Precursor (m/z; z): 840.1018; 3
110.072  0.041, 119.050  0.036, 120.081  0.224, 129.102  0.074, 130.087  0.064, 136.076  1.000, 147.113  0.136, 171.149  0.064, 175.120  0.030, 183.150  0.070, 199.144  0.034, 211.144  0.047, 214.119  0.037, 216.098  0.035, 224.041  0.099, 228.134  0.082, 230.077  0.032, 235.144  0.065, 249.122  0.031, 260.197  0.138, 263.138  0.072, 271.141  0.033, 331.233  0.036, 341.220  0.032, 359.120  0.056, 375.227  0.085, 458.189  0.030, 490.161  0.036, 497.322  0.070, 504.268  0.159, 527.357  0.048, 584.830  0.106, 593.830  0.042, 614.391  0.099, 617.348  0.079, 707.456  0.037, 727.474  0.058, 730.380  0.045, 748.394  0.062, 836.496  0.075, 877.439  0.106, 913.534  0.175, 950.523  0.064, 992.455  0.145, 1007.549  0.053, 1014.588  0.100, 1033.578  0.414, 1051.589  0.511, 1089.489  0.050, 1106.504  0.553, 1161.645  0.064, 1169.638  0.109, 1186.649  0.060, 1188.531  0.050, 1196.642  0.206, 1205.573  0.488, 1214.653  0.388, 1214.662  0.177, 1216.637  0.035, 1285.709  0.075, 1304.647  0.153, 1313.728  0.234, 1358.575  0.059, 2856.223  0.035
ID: GGLLRPIEGGTYVVNDEMIEDLK - 99%
Modified residues: none
Formula: C110H180N28O37S
Monoisotopic mass: 2517.2785 Da
Precursor mass error: +2.0 ppm
Intensity explained: 76%
Backbone bonds with an ion: 17 of 22
Species: Bacillus subtilis
Matched peaks: 129.102 (y1-H2O), 130.087 (y1-NH3), 136.076 (imm Y), 147.113 (y1), 171.149 (int VV-CO), 183.150 (int PI-CO), 199.144 (int VV), 211.144 (int PI), 214.119 (int VN), 216.098 (int GGT), 228.134 (b3), 230.077 (int ND), 235.144 (int YV-CO), 260.197 (y2), 263.138 (int YV), 341.220 (b4), 359.120 (int NDE), 375.227 (y3), 458.189 (int VNDE), 490.161 (int NDEM), 497.322 (b5), 504.268 (y4), 617.348 (y5), 707.456 (b7), 730.380 (y6-H2O), 748.394 (y6), 836.496 (b8), 877.439 (y7), 992.455 (y8), 1033.578 (b11-H2O), 1051.589 (b11), 1089.489 (y9-NH3), 1106.504 (y9), 1188.531 (y10-NH3), 1196.642 (b12-H2O), 1205.573 (y10), 1214.653 (b12), 1304.647 (y11), 1313.728 (b13)

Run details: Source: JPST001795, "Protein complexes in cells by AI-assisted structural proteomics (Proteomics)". This sample is of Bacillus subtilis subsp. subtilis str. 168 origin. Proteolysis: trypsin. The mass spectrometer used for acquisition was Q Exactive.